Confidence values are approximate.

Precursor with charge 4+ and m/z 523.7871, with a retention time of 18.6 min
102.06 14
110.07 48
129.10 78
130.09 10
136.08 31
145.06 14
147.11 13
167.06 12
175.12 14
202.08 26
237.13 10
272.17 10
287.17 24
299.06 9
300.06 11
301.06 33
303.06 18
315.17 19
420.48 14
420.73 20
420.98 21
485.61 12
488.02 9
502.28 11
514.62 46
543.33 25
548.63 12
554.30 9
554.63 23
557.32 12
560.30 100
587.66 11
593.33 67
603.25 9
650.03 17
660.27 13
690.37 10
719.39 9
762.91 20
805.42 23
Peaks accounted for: 110.07 = imm(H), 145.06 = b2, 175.12 = y1, 202.08 = b3, 237.13 = internal-VH, 287.17 = a4, 315.17 = b4, 485.61 = y14^3, 514.62 = y15^3, 557.32 = y10^2, 560.30 = y16^3, 593.33 = y17^3, 650.03 = y19^3, 690.37 = y6, 719.39 = y14-NH3^2, 762.91 = y15-NH3^2
ID: SGGLVHSGGARPGLRPSHPPR
Reliability: 0.99
Molecular formula: C89H146N34O25
Precursor error: -0.3 ppm
Bonds covered: 9 of 20
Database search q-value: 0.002
Neutral mass: 2091.119 Da

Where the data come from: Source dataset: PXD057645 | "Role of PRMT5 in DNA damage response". Organism: Homo sapiens. The study examines PRMT5, a symmetric arginine dimethyltransferase, and its interacting nuclear and mitochondrial proteins in human cells, and evaluates arginine methylation of these partners. Sample details: treatment: untreated. Digestion enzyme: trypsin. The spectra come from Orbitrap Exploris 240, and fragmentation was by HCD.